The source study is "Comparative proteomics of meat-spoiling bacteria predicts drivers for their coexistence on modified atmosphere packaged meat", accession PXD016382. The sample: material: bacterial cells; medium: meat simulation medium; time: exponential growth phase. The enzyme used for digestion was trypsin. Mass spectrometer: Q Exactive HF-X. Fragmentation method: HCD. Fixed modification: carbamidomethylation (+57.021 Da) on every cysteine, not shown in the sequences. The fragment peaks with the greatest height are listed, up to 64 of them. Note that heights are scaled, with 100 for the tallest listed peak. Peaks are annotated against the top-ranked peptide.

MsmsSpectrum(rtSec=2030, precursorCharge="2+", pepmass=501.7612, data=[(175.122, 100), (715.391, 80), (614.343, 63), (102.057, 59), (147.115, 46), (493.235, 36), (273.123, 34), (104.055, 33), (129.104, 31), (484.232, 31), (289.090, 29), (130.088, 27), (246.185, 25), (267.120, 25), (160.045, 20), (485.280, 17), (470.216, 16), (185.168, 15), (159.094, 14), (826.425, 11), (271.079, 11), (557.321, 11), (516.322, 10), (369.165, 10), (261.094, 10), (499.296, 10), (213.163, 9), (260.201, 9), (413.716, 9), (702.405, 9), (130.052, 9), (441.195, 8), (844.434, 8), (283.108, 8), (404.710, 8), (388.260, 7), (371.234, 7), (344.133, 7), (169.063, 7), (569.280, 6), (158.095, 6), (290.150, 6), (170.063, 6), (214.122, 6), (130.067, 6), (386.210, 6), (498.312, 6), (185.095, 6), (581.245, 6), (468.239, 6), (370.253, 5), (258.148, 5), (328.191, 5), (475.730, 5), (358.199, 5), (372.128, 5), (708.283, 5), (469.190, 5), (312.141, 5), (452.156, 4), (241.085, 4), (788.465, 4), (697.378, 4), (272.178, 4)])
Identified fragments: y1 +K at 147.115; y2 +I at 260.201; y3 +Q at 388.260; y4 +Q at 516.322; y5 +W at 702.405; y1-18 at 129.104; y1-17 at 130.088; y3-18 at 370.253; y3-17 at 371.234; y4-18 at 498.312; y4-17 at 499.296; b2-18 at 169.063; b3-18 at 283.108; b4-18 at 469.190; a1 at 102.057; a3 at 273.123; Imm-W at 159.094
Call: EGNWQQIK (very strong)
Modifications: none
Elemental formula: C44H67N13O14
Calculated mass: 1001.4930 Da
Intensity explained: 29%
Bonds covered: 5 of 7
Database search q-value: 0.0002
Residues the ladder does not order: E1-N3